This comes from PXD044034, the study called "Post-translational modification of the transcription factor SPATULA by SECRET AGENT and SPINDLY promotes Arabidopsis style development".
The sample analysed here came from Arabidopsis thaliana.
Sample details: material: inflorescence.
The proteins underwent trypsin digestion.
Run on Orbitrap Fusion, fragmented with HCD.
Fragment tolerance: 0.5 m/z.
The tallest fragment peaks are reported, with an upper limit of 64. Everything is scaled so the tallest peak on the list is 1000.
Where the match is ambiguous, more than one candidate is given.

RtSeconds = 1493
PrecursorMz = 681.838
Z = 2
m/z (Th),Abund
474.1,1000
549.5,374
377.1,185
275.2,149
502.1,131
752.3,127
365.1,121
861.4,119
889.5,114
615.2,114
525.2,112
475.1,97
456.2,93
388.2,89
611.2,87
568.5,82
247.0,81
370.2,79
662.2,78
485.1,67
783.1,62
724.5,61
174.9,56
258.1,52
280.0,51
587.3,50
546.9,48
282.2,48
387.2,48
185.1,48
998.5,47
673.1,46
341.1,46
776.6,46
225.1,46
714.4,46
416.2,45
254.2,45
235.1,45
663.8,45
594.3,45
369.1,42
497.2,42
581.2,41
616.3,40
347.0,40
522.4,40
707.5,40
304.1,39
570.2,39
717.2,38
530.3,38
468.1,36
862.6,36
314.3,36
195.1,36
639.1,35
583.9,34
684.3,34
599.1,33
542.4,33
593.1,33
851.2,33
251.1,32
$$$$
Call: INHHLHHPPSSS (confident, 99%)
Bonds covered: 8 of 11 | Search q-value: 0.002 | Precursor neutral mass: 1361.661 Da | Termini: one end was not made by the enzyme
Marked peaks: y3 (280.0); b3-H2O (347.0); b3 (365.1); y4 (377.1); y5-H2O (456.2); y5 (474.1); y5 iso1 (475.1); b4-NH3 (485.1); b4 (502.1); y10²⁺ (568.5); a5 (587.3); y6 (611.2); b5 (615.2); b5 iso1 (616.3); b6 (752.3); y8 (861.4); y8 iso1 (862.6); b7 (889.5); y9 (998.5)